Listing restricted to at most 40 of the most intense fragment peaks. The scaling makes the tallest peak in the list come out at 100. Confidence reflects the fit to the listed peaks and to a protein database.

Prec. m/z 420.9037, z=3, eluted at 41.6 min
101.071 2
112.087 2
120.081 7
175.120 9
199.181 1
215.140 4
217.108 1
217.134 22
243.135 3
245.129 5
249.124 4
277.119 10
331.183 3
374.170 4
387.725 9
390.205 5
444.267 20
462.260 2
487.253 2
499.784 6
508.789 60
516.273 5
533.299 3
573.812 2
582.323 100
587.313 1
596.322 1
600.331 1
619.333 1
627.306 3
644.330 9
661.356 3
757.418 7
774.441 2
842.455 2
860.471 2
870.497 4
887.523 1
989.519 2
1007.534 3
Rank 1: PFEIIQAMRR (99%)
PTMs: none
Formula: C56H93N17O14S
Calculated monoisotopic mass: 1259.6809 Da
Precursor error: +6.7 ppm
Intensity explained: 94%
Backbone bonds with an ion: 8 of 9
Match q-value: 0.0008
Observed mass: 1259.689 Da
Labelled peaks:
175.12  y1+
462.26  y3+
533.30  y4+
661.36  y5+
331.18  y5++
774.44  y6+
387.73  y6++
887.52  y7+
444.27  y7++
508.79  y8++
582.32  y9++
245.13  b2+
374.17  b3+
487.25  b4+
516.27  y4-NH3+
644.33  y5-NH3+
757.42  y6-NH3+
870.50  y7-NH3+
499.78  y8-H2O++
573.81  y9-NH3++
217.13  a2+
215.14  int EI-CO
243.14  int EI
249.12  int FE-CO
277.12  int FE
390.21  int FEI
101.07  immonium Q
112.09  immonium R-NH3
120.08  immonium F

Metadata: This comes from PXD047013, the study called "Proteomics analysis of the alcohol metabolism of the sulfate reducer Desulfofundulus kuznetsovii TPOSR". Taxonomy: Desulfofundulus sp. TPOSR. Conditions of this sample: strain: TPOSR (DSM 110707); genome: GCF_011393055.1; material: cells; treatment: lactate (20 mM) as electron donor; time: mid-exponential phase. Digestion: trypsin. How were the spectra acquired? On Orbitrap Exploris 480, using HCD.